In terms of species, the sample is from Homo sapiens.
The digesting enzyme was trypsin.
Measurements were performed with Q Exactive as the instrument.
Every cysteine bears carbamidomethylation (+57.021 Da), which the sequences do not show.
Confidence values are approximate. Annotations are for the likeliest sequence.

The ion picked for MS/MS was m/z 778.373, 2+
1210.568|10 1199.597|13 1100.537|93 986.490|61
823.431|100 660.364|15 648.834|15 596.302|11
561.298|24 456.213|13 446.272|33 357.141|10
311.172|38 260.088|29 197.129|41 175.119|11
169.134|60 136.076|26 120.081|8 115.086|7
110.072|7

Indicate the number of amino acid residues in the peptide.
Number of residues: 14.

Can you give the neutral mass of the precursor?
The value is 1554.731 Da, the product of (m/z − 1.00728) and 2.

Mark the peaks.
175.119 [y1 +R]; 446.272 [y4 +TAV]; 561.298 [y5 +D]; 660.364 [y6 +V]; 823.431 [y7 +Y]; 986.490 [y8 +Y]; 1100.537 [y9 +N]; 1199.597 [y10 +V]; 648.834 [y11++ +P]; 260.088 [b3 +SGD]; 357.141 [b4 +P]; 456.213 [b5 +V]; 169.134 [int(PV-CO)]; 197.129 [int(PV)]; 311.172 [int(PVN)]; 136.076 [Imm-Y]

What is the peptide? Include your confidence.
SGDPVNYYVDTAVR
Assignment confidence: 99%